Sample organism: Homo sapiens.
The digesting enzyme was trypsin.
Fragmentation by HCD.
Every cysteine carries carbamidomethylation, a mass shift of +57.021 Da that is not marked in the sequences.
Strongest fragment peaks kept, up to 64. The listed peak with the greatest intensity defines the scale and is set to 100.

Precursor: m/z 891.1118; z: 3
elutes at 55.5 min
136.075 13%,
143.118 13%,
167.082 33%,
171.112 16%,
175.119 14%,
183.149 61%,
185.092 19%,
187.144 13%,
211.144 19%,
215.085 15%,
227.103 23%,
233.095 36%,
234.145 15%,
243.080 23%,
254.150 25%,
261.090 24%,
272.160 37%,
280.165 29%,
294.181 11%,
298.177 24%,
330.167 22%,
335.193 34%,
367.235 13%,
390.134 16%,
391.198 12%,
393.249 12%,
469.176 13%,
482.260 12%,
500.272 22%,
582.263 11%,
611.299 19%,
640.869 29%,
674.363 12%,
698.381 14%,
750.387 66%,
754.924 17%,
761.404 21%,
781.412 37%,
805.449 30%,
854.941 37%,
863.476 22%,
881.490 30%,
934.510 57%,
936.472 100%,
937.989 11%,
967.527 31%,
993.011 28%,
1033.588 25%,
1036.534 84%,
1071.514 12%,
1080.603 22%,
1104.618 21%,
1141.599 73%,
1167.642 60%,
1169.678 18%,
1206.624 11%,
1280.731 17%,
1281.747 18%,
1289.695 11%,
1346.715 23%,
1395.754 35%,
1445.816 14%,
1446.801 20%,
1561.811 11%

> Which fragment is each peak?
imm. Y = 136.075, AV-CO internal = 143.118, AV internal = 171.112, y1 = 175.119, PI-CO internal = 183.149, PI internal = 211.144, EP internal = 227.103, a2 = 233.095, b2-H2O = 243.080, b2 = 261.090, PIS-H2O internal = 280.165, PIS internal = 298.177, b3 = 390.134, FKD internal = 391.198, b4-H2O = 469.176, b5-H2O = 582.263, y6 = 750.387, y21(3+) = 761.404, y15(2+) = 781.412, y16(2+) = 854.941, y7 = 863.476, y8 = 934.510, y17(2+) = 936.472, y18(2+) = 993.011, y9 = 1033.588, y19(2+) = 1036.534, y10 = 1104.618, y21(2+) = 1141.599, y12 = 1289.695, y13 = 1346.715, y15 = 1561.811

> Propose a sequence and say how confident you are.
EMEPISIYFSQGGQAVAIGQFKDR
Confidence: firm
Other contenders: -